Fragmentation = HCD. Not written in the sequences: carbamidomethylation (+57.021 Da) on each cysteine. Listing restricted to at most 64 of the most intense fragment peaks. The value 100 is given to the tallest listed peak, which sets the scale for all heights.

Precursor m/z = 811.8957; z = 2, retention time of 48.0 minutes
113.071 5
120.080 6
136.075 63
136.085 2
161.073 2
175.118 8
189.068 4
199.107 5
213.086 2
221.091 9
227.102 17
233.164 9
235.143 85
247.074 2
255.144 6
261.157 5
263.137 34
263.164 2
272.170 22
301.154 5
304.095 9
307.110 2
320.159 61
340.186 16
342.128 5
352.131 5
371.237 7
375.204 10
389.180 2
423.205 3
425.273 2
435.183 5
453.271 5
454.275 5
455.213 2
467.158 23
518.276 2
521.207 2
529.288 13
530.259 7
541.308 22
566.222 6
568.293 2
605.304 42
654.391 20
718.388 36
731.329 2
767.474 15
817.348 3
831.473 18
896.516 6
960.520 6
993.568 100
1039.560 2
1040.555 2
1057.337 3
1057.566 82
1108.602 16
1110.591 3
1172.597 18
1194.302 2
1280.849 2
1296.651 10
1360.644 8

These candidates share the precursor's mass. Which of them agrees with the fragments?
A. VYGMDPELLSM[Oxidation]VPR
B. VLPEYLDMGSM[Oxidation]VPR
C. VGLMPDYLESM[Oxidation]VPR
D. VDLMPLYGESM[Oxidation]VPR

Option: A; peptide: VYGMDPELLSM[Oxidation]VPR.

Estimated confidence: 99%
Peak labels: y(1) +R (175.118), y(2) +P (272.170), y(3) +V (371.237), y(4) +M[Oxidation] (518.276), y(5) +S (605.304), y(6) +L (718.388), y(7) +L (831.473), y(8) +E (960.520), y(9) +P (1057.566), y(9)++ (529.288), y(10) +D (1172.597), y(12) +GM (1360.644), b(2) +VY (263.137), b(3) +G (320.159), b(5) +MD (566.222), y(2)-NH3 (255.144), y(4)-CH4SO (454.275), y(5)-CH4SO (541.308), y(6)-CH4SO (654.391), y(7)-CH4SO (767.474), y(8)-CH4SO (896.516), y(9)-CH4SO (993.568), y(9)-H2O (1039.560), y(10)-CH4SO (1108.602), y(12)-CH4SO (1296.651), a(2) (235.143), int(GM-CO) (161.073), int(GM) (189.068), int(PE-CO) (199.107), int(DP) (213.086), int(YG) (221.091), int(PE) (227.102), int(MD) (247.074), int(GMD) (304.095), int(PEL) (340.186), int(DPE) (342.128), int(YGM) (352.131), int(PELL) (453.271), int(DPEL) (455.213), int(YGMD) (467.158), immonium Y (136.075), y(9)-H2O iso1 (1040.555)